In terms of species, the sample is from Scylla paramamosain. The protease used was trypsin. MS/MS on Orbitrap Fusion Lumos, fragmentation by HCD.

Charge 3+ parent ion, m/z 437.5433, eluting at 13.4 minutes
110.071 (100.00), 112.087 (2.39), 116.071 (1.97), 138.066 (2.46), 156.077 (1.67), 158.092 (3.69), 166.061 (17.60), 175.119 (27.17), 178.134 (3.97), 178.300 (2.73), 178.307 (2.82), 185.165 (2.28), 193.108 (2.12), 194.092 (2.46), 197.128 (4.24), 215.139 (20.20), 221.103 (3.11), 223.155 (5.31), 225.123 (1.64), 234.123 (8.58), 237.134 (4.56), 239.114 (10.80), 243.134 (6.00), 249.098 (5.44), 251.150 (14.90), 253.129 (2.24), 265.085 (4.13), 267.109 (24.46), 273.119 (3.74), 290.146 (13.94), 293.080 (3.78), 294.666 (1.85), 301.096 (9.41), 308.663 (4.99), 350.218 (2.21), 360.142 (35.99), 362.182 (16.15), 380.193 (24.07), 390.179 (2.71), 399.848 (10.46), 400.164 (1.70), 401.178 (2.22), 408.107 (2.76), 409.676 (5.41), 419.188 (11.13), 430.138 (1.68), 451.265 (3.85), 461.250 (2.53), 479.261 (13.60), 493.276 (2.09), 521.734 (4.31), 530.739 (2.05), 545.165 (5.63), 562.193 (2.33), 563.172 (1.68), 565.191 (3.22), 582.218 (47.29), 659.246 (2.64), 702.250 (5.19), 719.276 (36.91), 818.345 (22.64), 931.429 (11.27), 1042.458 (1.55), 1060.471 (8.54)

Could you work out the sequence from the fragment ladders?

Charge 3+ and m/z 437.5433 put the neutral mass of the precursor at 1309.608 Da.

y series, read from the C-terminus, beginning at water plus a proton (19.018):
y1 175.119: +156.101 = R
y2 290.146: +115.027 = D
y3 419.188: +129.042 = E
y4 582.218: +163.030 = M(+31.99)
y5 719.276: +137.058 = H
y6 818.345: +99.069 = V
y7 931.429: +113.084 = L/I
y8 1060.471: +129.042 = E
From: last y ion; to: whole peptide (MH+); difference: 250.14 = perhaps H + L/I (order unknown)

The b-ion series, read from the N-terminus, with a start of 1.007 (one proton):
b2 251.150: +250.143 = perhaps H + L/I (order unknown)
b3 380.193: +129.043 = E
b4 493.276: +113.083 = L/I

What the steps support is [gap 250.143]ELVHM[Dioxidation]EDR; they leave the rest open. Read L as L or I.

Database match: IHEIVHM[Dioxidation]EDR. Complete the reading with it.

IH accounts for the 250.143 gap (calc. 250.143).
Total: 1309.608 Da calculated, 1309.608 Da from the precursor.

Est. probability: 90%
Fragment annotation: imm H (110.071), imm R-NH3 (112.087), y1-NH3 (158.092), y1 (175.119), int EI-CO (215.139), a2 (223.155), int EI-H2O (225.123), int VH (237.134), int HE-CO (239.114), int EI (243.134), int HE-H2O (249.098), b2 (251.150), int M[Dioxidation]E-CO (265.085), int HE (267.109), y2-NH3 (273.119), y2 (290.146), int M[Dioxidation]E (293.080), int HM[Dioxidation] (301.096), int IVH (350.218), y5 2+ (360.142), b3-H2O (362.182), b3 (380.193), y9 3+ (399.848), int VHM[Dioxidation] (400.164), y3-H2O (401.178), int M[Dioxidation]ED (408.107), y6 2+ (409.676), y3 (419.188), int HM[Dioxidation]E (430.138), int HEIV (479.261), b4 (493.276), y8-H2O 2+ (521.734), y8 2+ (530.739), int HM[Dioxidation]ED (545.165), y4-NH3 (565.191), y4 (582.218), y5-NH3 (702.250), y5 (719.276), y6 (818.345), y7 (931.429), y8-H2O (1042.458), y8 (1060.471)